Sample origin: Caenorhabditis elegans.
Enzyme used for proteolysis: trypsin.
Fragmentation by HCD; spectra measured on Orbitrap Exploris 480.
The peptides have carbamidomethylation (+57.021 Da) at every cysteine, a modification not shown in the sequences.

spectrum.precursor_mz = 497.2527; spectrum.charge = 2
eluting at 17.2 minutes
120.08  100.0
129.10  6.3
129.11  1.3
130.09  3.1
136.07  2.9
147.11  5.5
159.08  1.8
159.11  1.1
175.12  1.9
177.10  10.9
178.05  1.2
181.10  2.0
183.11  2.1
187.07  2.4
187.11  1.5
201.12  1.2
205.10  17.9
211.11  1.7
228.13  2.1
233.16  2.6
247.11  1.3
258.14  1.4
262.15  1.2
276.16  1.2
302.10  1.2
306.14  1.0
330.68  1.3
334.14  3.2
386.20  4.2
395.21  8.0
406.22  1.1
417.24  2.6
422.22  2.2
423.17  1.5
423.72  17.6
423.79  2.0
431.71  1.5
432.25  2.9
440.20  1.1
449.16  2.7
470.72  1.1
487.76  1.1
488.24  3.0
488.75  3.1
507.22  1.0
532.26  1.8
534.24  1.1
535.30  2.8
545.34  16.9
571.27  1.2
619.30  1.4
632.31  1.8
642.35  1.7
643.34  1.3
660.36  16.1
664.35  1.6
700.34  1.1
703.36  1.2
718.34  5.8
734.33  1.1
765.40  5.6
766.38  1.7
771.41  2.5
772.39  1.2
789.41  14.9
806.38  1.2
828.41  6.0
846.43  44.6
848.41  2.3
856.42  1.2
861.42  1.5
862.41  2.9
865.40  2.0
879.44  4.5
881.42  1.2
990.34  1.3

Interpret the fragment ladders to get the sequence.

Neutral mass 992.491 Da (precursor m/z 497.2527, 2+).

The y series goes from the C-terminus, and its starting value is water plus a proton (19.018):
y1 147.11: +128.09 = K
y3 432.25: +285.14 = a gap (could be E + R, or V + W, in either order)
y4 545.34: +113.09 = L/I
y5 660.36: +115.02 = D
y6 789.41: +129.05 = E
y7 846.43: +57.02 = G
From the final y ion to the whole peptide (MH+): 147.07 = F

Starting from a proton (1.007), the b series reads from the N-terminus:
b2 205.10: +204.09 = a gap (could be F + G, in either order)
b3 334.14: +129.04 = E
b4 449.16: +115.02 = D
b6 718.34: +269.18 = a gap (could be L/I + R, in either order)
Delta mass, final b ion to full peptide (MH+ minus water): 257.15 = a gap (could be E + K, or R + T, in either order)

The complement of y 432.25 lies 156.08 from b 718.34: R
The complement of y 147.11 lies 129.06 from b 718.34: E

Spectrum assigned to FGEDLREK (calc. 992.493 Da). Telling L from I takes more than these masses.

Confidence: almost certain, 99%
Assignments: 120.08 imm. F; 846.43 y7; 205.10 b2; 423.72 y7++; 545.34 y4; 660.36 y5; 789.41 y6; 177.10 a2; 395.21 y6++; 129.10 y1-H2O; 828.41 y7-H2O; 718.34 b6; 147.11 y1; 386.20 y6-H2O++; 334.14 b3; 488.75 p-H2O++ 13C; 130.09 y1-NH3; 488.24 p-H2O++; 432.25 y3; 449.16 b4; 187.07 internal GE; 159.08 internal GE-CO; 642.35 y5-H2O; 258.14 y2-H2O; 330.68 y5++; 129.11 imm. R; 643.34 y5-NH3; 772.39 y6-NH3; 302.10 internal GED; 700.34 b6-H2O; 306.14 a3